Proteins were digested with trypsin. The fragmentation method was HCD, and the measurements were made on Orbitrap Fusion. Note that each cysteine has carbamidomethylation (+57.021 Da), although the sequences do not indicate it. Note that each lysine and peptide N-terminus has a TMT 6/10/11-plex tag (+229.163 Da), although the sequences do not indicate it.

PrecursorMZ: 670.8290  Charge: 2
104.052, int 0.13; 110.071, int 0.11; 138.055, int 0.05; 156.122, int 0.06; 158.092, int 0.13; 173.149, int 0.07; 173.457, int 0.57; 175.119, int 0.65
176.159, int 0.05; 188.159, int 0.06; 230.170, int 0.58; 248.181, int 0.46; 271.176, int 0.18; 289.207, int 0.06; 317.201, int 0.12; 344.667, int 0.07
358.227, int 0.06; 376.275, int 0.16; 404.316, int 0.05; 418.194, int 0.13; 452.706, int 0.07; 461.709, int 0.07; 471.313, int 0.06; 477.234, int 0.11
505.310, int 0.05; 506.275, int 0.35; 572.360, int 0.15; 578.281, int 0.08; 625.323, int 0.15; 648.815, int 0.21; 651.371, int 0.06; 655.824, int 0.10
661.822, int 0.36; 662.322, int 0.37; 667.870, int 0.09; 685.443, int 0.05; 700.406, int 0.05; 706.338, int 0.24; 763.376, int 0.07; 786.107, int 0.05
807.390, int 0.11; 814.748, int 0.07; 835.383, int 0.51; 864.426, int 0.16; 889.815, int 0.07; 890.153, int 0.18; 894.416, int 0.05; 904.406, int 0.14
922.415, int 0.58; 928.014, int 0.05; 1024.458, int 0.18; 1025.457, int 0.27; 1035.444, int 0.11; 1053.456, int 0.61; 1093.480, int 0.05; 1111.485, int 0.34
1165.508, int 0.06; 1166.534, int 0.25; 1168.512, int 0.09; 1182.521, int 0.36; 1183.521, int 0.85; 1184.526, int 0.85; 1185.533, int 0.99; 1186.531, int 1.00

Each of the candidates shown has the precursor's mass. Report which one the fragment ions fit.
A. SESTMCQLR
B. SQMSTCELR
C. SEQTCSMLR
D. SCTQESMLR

D (SCTQESMLR). Match counts for b and y ions: 5 for A, 5 for B, 8 for C and 13 for D.

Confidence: 0.99
Interpreted peaks: y1 = 175.119, y4 = 506.275, y6 = 763.376, y7 = 864.426, y8 = 1024.458, b1 = 317.201, b2 = 477.234, b3 = 578.281, b4 = 706.338, b5 = 835.383, b6 = 922.415, b7 = 1053.456, b8 = 1166.534, y1-NH3 = 158.092, y2-NH3 = 271.176, b6-H2O = 904.406, b7-H2O = 1035.444, a1 = 289.207, a5 = 807.390, a6 = 894.416, a7 = 1025.457, prec-H2O(2+) = 661.822, prec-NH3(2+) = 662.322, immonium M = 104.052, cleaved tag = 230.170